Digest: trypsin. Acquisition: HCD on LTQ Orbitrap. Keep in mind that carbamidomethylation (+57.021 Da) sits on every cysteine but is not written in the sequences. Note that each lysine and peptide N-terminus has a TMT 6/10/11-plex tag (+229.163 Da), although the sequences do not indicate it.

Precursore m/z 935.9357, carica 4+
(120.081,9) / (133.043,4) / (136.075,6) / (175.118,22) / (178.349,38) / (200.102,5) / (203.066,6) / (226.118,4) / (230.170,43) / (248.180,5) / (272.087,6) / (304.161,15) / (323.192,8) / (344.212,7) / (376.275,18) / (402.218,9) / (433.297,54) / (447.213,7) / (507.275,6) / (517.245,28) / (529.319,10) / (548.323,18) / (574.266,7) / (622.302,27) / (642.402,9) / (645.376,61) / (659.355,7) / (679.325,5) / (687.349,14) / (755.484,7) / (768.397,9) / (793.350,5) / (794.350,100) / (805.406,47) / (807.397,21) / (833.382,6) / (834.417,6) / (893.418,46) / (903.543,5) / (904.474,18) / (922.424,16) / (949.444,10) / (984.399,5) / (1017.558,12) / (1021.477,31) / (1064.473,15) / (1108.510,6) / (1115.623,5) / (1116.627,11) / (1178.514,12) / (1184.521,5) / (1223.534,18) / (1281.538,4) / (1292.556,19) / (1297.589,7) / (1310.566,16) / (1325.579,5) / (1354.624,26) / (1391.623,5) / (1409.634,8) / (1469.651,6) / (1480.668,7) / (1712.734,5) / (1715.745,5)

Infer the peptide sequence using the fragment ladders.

The uncharged mass of the precursor at m/z 935.9357 (4+) is 3739.714 Da.

y-ion series, C-terminus onward, starting at 19.018 (water plus a proton):
y1 376.275: +357.257 = K(+229.16)
y2 433.297: +57.022 = G
y3 548.323: +115.026 = D
y4 645.376: +97.053 = P
y5 805.406: +160.030 = C(+57.02)
y6 904.474: +99.068 = V
y7 1017.558: +113.084 = L/I
y8 1116.627: +99.069 = V
From the final y ion to the full peptide (MH+): 2624.09 = an unassigned stretch

Stepping through the b ions from the N-terminus, beginning from a proton (1.007):
b1 344.212: +343.205 = N with the terminal +229.16
b2 507.275: +163.063 = Y
b3 622.302: +115.027 = D
b4 679.325: +57.023 = G
b5 794.350: +115.025 = D
b6 893.418: +99.068 = V
b7 1021.477: +128.059 = Q
b8 1108.510: +87.033 = S
b9 1223.534: +115.024 = D
b10 1310.566: +87.032 = S
b11 1409.634: +99.068 = V
b12 1480.668: +71.034 = A

b 1480.668 plus y 1116.627 differs from the neutral mass plus two protons by 1144.43 = an unassigned stretch

That gives NYDGDVQSDSVA(1144.43 Da)VLVCPDGK; these steps do not settle the rest. Each L may be isoleucine.

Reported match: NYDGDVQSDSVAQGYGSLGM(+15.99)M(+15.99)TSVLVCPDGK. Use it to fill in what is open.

QGYGSLGM(+15.99)M(+15.99)TS weighs 1144.453, for the gap of 1144.43.
Its calculated mass is 3739.742 Da, and the precursor gives 3739.714.

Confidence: 90%
Assigned peaks: 794.350 b5; 645.376 y4; 433.297 y2; 805.406 y5; 893.418 b6; 230.170 whole tag; 1021.477 b7; 622.302 b3; 1292.556 b10-H2O; 904.474 y6; 548.323 y3; 1223.534 b9; 376.275 y1; 1310.566 b10; 1017.558 y7; 1116.627 y8; 1409.634 b11; 323.192 y4++; 1480.668 b12; 344.212 b1; 1108.510 b8; 136.075 imm. Y; 203.066 int(SD); 507.275 b2; 1391.623 b11-H2O; 679.325 b4; 200.102 int(AQ); 133.043 imm. C(cam)